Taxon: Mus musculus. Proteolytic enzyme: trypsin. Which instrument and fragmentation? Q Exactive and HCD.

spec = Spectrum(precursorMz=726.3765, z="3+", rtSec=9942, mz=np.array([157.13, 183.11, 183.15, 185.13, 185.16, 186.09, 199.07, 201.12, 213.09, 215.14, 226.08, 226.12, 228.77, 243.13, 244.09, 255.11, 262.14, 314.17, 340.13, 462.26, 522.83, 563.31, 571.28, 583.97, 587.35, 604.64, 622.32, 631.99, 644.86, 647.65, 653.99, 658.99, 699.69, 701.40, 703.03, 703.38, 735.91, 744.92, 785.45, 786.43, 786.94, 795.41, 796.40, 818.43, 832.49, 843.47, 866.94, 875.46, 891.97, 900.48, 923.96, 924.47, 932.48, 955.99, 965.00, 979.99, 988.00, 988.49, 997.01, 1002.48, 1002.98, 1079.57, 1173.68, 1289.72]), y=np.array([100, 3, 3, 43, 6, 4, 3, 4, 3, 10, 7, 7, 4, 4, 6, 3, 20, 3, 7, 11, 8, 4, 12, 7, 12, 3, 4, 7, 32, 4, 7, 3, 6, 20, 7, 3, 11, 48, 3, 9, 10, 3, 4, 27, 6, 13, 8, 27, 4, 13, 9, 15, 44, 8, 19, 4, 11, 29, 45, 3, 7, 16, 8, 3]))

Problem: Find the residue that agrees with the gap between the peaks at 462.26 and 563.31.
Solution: The residue mass of threonine (T) is 101.05, which matches the gap of 101.05.

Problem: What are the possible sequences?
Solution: {"ALENNM(+15.99)SLDEIVRLTSIDK": "99%"}

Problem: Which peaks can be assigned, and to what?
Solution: a(2) = 157.13 | y(13)++ = 744.92 | y(17)++ = 997.01 | y(16)++ = 932.48 | b(2) = 185.13 | y(11)++ = 644.86 | y(17)-NH3++ = 988.49 | y(15)++ = 875.46 | y(14)++ = 818.43 | y(2) = 262.14 | y(12)++ = 701.40 | y(17)-CH4SO++ = 965.00 | y(16)-NH3++ isotope = 924.47 | y(16)-CH4SO++ = 900.48 | y(10)++ = 587.35 | y(17)-H2O++ = 988.00 | y(4) = 462.26 | y(13)-H2O++ = 735.91 | y(14)-CH4SO++ isotope = 786.94 | int(LT) = 215.14 | y(14)-CH4SO++ = 786.43 | y(16)-NH3++ = 923.96 | y(9)++ = 522.83 | y(10) = 1173.68 | y(15)-NH3++ = 866.94 | int(EN-H2O) = 226.08 | y(7) = 832.49 | int(EN) = 244.09 | int(LE) = 243.13 | int(SL) = 201.12 | y(5) = 563.31 | b(3) = 314.17 | int(SL-H2O) = 183.11